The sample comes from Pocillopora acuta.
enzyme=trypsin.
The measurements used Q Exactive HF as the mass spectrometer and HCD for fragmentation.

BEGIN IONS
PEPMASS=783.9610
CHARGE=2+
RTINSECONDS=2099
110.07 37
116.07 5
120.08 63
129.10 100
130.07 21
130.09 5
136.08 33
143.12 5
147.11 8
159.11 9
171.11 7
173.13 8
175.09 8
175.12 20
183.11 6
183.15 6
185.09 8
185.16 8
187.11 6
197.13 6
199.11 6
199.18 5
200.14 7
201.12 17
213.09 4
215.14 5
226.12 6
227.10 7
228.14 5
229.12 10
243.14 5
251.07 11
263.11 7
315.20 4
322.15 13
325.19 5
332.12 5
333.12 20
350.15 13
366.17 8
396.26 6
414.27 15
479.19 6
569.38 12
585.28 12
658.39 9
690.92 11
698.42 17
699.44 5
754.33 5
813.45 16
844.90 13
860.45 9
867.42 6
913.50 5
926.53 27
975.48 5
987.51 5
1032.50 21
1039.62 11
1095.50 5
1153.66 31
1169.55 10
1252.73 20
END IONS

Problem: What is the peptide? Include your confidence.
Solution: SVKVNILDEPIIAR (99%)

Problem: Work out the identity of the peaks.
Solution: [(159.11, "a2"), (175.12, "y1"), (187.11, "b2"), (315.20, "b3"), (396.26, "b4-H2O"), (414.27, "b4"), (569.38, "y5"), (690.92, "y12++"), (698.42, "y6"), (813.45, "y7"), (926.53, "y8"), (1039.62, "y9"), (1153.66, "y10"), (1252.73, "y11")]

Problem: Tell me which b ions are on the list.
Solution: b2, b3 and b4.

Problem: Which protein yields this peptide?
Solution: F5/8 type C domain-containing protein (PMEA_00001636, A0AAU9WC88, Pocillopora meandrina), residues 96 to 109 (shared; other genes: 1).

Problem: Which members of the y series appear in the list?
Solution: y1, y5, y6, y7, y8, y9, y10, y11 and y12.

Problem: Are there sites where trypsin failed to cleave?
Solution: Count: 1. Location: after K3.